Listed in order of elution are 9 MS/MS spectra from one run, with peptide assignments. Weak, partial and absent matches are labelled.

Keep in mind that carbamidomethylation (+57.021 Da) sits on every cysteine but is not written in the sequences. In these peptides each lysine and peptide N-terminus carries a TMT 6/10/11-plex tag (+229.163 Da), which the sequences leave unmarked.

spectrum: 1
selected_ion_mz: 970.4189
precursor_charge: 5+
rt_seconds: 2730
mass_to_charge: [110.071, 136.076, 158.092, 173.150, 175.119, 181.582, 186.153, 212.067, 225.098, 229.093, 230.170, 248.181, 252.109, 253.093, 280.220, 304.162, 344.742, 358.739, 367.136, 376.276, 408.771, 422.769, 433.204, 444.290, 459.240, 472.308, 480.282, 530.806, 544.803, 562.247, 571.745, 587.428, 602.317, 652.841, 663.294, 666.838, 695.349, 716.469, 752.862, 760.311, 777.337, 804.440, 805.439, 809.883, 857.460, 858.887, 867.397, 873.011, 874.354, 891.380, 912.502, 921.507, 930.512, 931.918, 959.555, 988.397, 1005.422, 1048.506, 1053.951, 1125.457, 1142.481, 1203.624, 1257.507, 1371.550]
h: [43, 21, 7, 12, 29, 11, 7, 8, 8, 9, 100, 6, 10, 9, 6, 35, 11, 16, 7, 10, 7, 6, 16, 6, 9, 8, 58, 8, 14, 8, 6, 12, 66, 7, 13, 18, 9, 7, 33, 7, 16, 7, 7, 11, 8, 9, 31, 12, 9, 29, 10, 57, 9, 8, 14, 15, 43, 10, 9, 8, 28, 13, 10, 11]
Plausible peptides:
  KEQDEDEGDNDEEDKNSNNNY(ph)NLNDHNNNTEEER - 60%
  KEQDEDEGDNDEEDKNS(ph)NNNYNLNDHNNNTEEER - 40%
The peaks do not settle the modification site.
Fragment assignments (best match): 110.071 [Imm-H], 136.076 [Imm-Y], 158.092 [y1-NH3], 175.119 [y1], 225.098 [DH-CO internal], 229.093 [NN internal], 230.170 [whole tag], 252.109 [HN internal], 253.093 [DH internal], 304.162 [y2], 358.739 [b2++], 367.136 [NDH internal], 422.769 [b3++], 433.204 [y3], 472.308 [KN internal], 480.282 [b4++], 544.803 [b5++], 562.247 [y4], 571.745 [y9++], 587.428 [b1], 602.317 [b6++], 663.294 [y5], 666.838 [b7++], 695.349 [b8++], 716.469 [b2], 752.862 [b9++], 760.311 [y6-NH3], 777.337 [y6], 809.883 [b10++], 858.887 [b11-NH3++], 867.397 [b11++], 874.354 [y7-NH3], 891.380 [y7], 931.918 [b12++], 959.555 [b4], 988.397 [y8-NH3], 1005.422 [y8], 1053.951 [b14++], 1125.457 [y9-NH3], 1142.481 [y9], 1203.624 [b6], 1257.507 [y10], 1371.550 [y11]

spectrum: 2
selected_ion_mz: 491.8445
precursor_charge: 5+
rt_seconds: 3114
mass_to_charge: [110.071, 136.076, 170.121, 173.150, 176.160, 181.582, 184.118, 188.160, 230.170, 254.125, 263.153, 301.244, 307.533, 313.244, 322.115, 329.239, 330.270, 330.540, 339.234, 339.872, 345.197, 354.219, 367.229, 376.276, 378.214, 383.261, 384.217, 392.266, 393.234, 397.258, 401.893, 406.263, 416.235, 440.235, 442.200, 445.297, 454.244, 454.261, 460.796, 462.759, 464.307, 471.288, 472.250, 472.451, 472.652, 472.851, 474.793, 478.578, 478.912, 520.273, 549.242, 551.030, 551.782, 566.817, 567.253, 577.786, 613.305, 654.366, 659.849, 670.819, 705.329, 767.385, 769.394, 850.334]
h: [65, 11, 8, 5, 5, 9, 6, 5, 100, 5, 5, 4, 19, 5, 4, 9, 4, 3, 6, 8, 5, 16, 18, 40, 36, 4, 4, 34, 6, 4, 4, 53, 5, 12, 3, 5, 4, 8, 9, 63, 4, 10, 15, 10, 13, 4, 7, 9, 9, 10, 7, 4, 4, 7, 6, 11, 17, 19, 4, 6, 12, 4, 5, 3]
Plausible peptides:
  HSKHS(ph)DADDNRYDK - 99%
Calculated mass: 2454.1898 Da | Precursor error: -1.5 ppm | Explained intensity: 64% | Stretches of unproven order: N10-R11, Y12-D13
Fragment assignments: 110.071 [Imm-H], 136.076 [Imm-Y], 184.118 [b1++], 230.170 [whole tag], 339.234 [a1], 367.229 [b1], 376.276 [y1], 397.258 [b3-H2O++], 406.263 [b3++], 445.297 [SK internal], 454.244 [y5-NH3++], 454.261 [b2], 462.759 [y5++], 472.250 [precursor-H3PO4^5], 472.451 [precursor-H3PO4^5 isotope], 472.652 [precursor-H3PO4^5 2nd isotope], 472.851 [precursor-H3PO4^5 3rd isotope], 474.793 [b4++], 520.273 [y6++], 549.242 [DNRY internal], 566.817 [b6-H3PO4++], 577.786 [y7++], 613.305 [y8++], 654.366 [y3], 659.849 [b8-H3PO4++], 670.819 [y9++], 705.329 [y10-H3PO4++]

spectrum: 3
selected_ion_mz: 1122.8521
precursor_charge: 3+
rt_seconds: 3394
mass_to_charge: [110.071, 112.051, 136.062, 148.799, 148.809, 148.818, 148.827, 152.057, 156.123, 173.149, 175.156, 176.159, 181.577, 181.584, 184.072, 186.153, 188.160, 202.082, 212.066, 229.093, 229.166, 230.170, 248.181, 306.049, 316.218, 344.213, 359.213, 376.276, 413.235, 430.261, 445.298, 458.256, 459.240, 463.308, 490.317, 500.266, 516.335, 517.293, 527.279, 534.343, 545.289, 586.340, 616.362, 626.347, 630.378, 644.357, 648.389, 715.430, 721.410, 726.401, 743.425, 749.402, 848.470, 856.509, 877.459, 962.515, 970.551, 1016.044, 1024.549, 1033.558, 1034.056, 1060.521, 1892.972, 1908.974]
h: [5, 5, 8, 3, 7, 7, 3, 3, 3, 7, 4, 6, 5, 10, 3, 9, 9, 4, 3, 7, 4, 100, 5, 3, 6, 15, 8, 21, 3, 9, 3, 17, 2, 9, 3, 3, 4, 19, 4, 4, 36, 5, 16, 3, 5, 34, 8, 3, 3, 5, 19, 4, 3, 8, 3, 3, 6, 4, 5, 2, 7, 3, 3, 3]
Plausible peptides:
  NNSVVLNNTNMEENRSYS(ph)NNDNASK - 55%
  NNSVVLNNTNMEENRS(ph)YSNNDNASK - 20%
  NNSVVLNNT(ph)NMEENRSYSNNDNASK - 15%
  NNSVVLNNTNMEENRSY(ph)SNNDNASK - 10%
The peaks do not settle the modification site.
Fragment assignments (best match): 184.072 [NS-H2O internal], 202.082 [NS internal], 229.093 [NN internal], 230.170 [whole tag], 316.218 [a1], 344.213 [b1], 376.276 [y1], 430.261 [a2], 445.298 [y2-H2O], 458.256 [b2], 463.308 [y2], 516.335 [y3-H2O], 517.293 [a3], 527.279 [b3-H2O], 534.343 [y3], 545.289 [b3], 616.362 [a4], 626.347 [b4-H2O], 630.378 [y4-H2O], 644.357 [b4], 648.389 [y4], 715.430 [a5], 726.401 [b5-NH3], 743.425 [b5], 856.509 [b6], 877.459 [y6], 970.551 [b7], 1060.521 [y8-H3PO4]

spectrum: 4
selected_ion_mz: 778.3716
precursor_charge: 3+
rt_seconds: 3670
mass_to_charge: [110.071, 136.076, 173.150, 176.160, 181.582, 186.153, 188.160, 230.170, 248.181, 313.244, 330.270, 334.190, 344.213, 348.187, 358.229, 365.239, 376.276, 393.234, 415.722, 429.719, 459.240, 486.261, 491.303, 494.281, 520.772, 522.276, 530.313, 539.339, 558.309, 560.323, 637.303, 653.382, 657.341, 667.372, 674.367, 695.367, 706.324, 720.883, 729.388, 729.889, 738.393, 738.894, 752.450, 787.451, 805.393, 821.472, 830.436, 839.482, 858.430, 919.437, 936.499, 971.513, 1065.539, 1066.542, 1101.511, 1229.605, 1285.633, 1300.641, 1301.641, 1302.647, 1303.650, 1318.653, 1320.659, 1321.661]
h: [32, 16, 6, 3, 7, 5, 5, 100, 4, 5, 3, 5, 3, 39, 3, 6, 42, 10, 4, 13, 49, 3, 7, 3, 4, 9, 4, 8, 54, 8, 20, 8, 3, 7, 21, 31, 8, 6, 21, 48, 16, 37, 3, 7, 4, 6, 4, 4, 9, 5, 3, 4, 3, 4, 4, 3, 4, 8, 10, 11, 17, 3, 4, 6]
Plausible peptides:
  NDVHYISM(ox)NEINS(ph)DK - 90%
Calculated mass: 2332.0812 Da | Precursor error: +5.0 ppm | Explained intensity: 56% | Stretches of unproven order: S7-S13
Fragment assignments: 110.071 [Imm-H], 136.076 [Imm-Y], 230.170 [whole tag], 344.213 [b1], 348.187 [b4++], 376.276 [y1], 429.719 [b5++], 459.240 [b2], 486.261 [b6++], 491.303 [y2], 520.772 [b7-H2O++], 530.313 [a3], 558.309 [b3], 560.323 [y3-H3PO4], 667.372 [a4], 674.367 [y4-H3PO4], 695.367 [b4], 787.451 [y5-H3PO4], 830.436 [a5], 858.430 [b5], 971.513 [b6]

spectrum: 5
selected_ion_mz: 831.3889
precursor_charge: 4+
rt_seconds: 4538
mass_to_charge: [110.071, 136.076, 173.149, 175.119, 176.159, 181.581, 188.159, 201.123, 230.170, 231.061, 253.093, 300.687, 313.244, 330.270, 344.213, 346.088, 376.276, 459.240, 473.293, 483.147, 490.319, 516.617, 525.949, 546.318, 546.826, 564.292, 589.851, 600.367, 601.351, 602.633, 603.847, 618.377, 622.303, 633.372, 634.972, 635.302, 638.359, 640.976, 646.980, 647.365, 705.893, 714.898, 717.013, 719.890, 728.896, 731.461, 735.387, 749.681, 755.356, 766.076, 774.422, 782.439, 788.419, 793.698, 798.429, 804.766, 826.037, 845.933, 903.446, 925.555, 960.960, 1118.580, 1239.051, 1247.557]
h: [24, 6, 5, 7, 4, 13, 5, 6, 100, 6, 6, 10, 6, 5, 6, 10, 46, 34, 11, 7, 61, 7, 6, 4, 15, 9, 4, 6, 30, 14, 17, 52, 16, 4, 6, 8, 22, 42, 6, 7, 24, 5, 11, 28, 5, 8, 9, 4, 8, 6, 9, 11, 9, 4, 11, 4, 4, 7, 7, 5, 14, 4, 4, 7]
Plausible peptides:
  NDYIKNS(ph)YHDDDLDDDDIQNK - 99%
Calculated mass: 3321.5283 Da | Precursor error: -0.5 ppm | Explained intensity: 66% | Stretches of unproven order: S7-D17
Fragment assignments: 110.071 [Imm-H], 136.076 [Imm-Y], 230.170 [whole tag], 231.061 [DD internal], 253.093 [HD internal], 344.213 [b1], 346.088 [DDD internal], 376.276 [y1], 459.240 [b2], 473.293 [y2-NH3], 483.147 [HDDD internal], 490.319 [y2], 546.826 [b5++], 600.367 [y3-H2O], 601.351 [y3-NH3], 603.847 [b6++], 618.377 [y3], 622.303 [b3], 638.359 [b7-H3PO4++], 719.890 [b8-H3PO4++], 731.461 [y4], 735.387 [b4], 788.419 [b9-H3PO4++], 845.933 [b10-H3PO4++], 903.446 [b11-H3PO4++], 960.960 [b12-H3PO4++], 1247.557 [b17-H3PO4++]

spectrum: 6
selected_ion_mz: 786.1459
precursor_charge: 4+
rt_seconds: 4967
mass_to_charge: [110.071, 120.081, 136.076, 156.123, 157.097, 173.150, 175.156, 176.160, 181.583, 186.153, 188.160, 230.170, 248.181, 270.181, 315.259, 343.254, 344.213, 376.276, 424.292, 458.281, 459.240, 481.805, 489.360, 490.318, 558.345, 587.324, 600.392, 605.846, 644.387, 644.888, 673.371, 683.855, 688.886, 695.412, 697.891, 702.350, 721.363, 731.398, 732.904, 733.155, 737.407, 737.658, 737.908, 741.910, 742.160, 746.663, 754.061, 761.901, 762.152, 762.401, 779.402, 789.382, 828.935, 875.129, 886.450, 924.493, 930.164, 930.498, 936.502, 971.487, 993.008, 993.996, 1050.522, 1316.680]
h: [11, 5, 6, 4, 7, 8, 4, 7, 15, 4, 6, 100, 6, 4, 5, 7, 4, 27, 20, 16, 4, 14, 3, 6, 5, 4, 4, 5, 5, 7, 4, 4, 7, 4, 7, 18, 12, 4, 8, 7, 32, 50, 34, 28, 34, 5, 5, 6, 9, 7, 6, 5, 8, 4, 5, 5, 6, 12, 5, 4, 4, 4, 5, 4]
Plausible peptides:
  IDEDSLS(ph)CKST(ph)PIDDNKK - 45%
  IDEDSLSCKS(ph)T(ph)PIDDNKK - 30%
  IDEDSLS(ph)CKS(ph)TPIDDNKK - 15%
The peaks do not settle the modification site.
Fragment assignments (best match): 230.170 [whole tag], 315.259 [a1], 343.254 [b1], 376.276 [y1], 424.292 [y3++], 458.281 [b2], 481.805 [y4++], 587.324 [b3], 644.387 [y7++], 644.888 [y7++ isotope], 702.350 [b4], 789.382 [b5], 971.487 [b7-H3PO4]

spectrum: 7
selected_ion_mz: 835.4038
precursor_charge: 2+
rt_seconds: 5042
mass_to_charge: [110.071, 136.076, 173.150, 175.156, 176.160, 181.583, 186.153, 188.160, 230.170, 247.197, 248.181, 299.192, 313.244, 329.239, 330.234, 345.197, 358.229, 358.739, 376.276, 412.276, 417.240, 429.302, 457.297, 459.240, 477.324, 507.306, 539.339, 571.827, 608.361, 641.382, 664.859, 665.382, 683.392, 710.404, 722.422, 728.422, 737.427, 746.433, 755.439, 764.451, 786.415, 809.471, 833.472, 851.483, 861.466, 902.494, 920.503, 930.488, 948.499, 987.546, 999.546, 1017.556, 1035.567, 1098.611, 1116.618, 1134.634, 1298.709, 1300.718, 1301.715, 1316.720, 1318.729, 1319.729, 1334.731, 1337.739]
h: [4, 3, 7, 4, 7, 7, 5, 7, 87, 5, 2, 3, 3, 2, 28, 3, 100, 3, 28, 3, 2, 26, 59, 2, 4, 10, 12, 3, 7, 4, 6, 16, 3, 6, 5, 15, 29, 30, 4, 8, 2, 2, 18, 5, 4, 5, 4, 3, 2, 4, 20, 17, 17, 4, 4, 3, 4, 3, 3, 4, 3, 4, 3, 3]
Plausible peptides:
  QVPS(ph)SVGS(ph)YK - 55%
  QVPSS(ph)VGS(ph)YK - 45%
The peaks do not settle the modification site.
Fragment assignments (best match): 136.076 [Imm-Y], 230.170 [whole tag], 330.234 [a1], 358.229 [b1], 376.276 [y1], 429.302 [a2], 457.297 [b2], 539.339 [y2], 608.361 [y3-H3PO4], 665.382 [y4-H3PO4], 710.404 [b5-H3PO4], 764.451 [y5-H3PO4], 786.415 [precursor-H3PO4++], 809.471 [b6-H3PO4], 851.483 [y6-H3PO4]

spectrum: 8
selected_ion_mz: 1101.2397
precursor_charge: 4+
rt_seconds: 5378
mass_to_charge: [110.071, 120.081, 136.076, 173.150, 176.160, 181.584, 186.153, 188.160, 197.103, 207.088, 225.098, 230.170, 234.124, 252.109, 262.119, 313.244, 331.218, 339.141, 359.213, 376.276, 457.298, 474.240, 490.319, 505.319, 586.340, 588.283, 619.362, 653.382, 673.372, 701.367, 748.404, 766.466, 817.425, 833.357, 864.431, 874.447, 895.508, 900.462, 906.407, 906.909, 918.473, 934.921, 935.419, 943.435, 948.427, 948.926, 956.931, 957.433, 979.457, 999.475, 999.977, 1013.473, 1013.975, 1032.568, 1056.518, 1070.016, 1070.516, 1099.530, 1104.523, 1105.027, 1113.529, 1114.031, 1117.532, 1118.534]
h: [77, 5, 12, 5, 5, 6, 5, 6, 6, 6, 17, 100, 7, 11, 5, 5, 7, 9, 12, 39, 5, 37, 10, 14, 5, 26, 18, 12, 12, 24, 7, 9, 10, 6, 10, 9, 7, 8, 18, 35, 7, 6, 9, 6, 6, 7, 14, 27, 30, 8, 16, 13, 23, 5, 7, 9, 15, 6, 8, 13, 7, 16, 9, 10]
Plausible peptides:
  EDNLYDCSNIRSDTIISHNFSDTTENDTS(ph)ENEK - 80%
  EDNLYDCSNIRSDTIISHNFSDTTENDT(ph)SENEK - 10%
The peaks do not settle the modification site.
Fragment assignments (best match): 110.071 [Imm-H], 120.081 [Imm-F], 136.076 [Imm-Y], 197.103 [SH-CO internal], 207.088 [SH-H2O internal], 225.098 [SH internal], 230.170 [whole tag], 234.124 [NF-CO internal], 252.109 [HN internal], 262.119 [NF internal], 331.218 [a1], 339.141 [SHN internal], 359.213 [b1], 376.276 [y1], 474.240 [b2], 505.319 [y2], 588.283 [b3], 619.362 [y3], 673.372 [a4], 701.367 [b4], 748.404 [y4], 817.425 [y5-H3PO4], 864.431 [b5], 906.407 [b13++], 906.909 [b13++ isotope], 918.473 [y6-H3PO4], 956.931 [b14++], 957.433 [b14++ isotope], 979.457 [b6], 1013.473 [b15++], 1013.975 [b15++ isotope], 1070.016 [b16++], 1070.516 [b16++ isotope], 1104.523 [b17-H2O++], 1105.027 [b17-NH3++], 1113.529 [b17++], 1114.031 [b17++ isotope]

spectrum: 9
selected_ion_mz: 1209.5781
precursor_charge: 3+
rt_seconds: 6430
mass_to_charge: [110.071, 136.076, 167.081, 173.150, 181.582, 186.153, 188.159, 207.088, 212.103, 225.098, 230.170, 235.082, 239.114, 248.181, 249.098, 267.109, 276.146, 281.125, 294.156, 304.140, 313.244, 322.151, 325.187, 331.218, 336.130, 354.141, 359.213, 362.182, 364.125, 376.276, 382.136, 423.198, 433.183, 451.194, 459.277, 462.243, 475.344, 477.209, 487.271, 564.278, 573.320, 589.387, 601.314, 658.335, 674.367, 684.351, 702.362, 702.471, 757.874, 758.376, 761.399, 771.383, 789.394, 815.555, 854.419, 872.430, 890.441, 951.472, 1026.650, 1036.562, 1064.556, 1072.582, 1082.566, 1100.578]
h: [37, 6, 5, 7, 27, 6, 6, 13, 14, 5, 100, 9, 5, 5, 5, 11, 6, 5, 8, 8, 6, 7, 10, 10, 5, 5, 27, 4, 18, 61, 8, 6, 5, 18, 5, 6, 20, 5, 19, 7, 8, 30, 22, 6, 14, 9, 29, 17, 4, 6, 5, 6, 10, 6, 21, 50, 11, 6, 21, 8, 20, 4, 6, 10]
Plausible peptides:
  EQNTSTPLPS(ph)HEIQTESMNS(ph)PNLLNVK - 35%
  EQNTSTPLPSHEIQTES(ph)MNS(ph)PNLLNVK - 25%
  EQNTSTPLPSHEIQT(ph)ESMNS(ph)PNLLNVK - 15%
  EQNTSTPLPS(ph)HEIQTES(ph)MNSPNLLNVK - 10%
The peaks do not settle the modification site.
Fragment assignments (best match): 110.071 [Imm-H], 212.103 [PN internal], 230.170 [whole tag], 239.114 [HE-CO internal], 249.098 [HE-H2O internal], 267.109 [HE internal], 325.187 [PNL internal], 331.218 [a1], 359.213 [b1], 376.276 [y1], 459.277 [a2], 475.344 [y2], 487.271 [b2], 573.320 [a3], 589.387 [y3], 601.314 [b3], 674.367 [a4], 684.351 [b4-H2O], 702.362 [b4], 702.471 [y4], 761.399 [a5], 771.383 [b5-H2O], 789.394 [b5], 815.555 [y5], 872.430 [b6-H2O], 890.441 [b6], 1026.650 [y7], 1072.582 [a8], 1082.566 [b8-H2O], 1100.578 [b8]

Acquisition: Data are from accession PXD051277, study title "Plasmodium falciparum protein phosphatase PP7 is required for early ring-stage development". Source species: Plasmodium falciparum 3D7. The peptides come from proteins digested with trypsin. Peptides were fragmented with HCD and the spectra were recorded on Orbitrap Eclipse.